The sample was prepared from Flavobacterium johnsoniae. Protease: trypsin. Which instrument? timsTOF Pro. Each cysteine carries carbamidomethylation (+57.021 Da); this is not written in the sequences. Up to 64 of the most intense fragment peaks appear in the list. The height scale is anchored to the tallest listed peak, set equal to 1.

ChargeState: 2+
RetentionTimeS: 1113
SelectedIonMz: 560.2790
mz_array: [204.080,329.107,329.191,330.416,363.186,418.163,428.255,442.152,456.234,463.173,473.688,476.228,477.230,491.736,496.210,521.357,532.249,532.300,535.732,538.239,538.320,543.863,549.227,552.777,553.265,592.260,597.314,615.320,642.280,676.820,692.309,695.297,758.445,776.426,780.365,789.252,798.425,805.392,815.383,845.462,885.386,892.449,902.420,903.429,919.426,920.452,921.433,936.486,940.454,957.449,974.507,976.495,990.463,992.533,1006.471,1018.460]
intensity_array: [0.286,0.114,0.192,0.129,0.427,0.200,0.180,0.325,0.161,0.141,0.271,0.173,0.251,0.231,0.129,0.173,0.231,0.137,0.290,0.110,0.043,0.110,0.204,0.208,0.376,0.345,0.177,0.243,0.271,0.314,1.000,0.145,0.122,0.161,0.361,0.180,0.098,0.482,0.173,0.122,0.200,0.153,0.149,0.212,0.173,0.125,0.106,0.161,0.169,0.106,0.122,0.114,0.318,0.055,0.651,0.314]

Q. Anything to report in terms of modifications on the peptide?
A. None.

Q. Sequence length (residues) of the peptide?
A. The peptide has 10 residues.

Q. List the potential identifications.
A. ISNLTDEAEK
Confidence: high, 99%

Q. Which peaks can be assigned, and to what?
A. 692.31 y6, 1006.47 y9, 805.39 y7, 428.26 b4, 476.23 y4, 919.43 y8, 902.42 y8-NH3

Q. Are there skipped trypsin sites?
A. None were missed.

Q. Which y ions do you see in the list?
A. y4, y6, y7, y8 and y9.

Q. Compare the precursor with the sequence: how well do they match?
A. The error is -1.9 ppm, given a calculated m/z of 560.2800.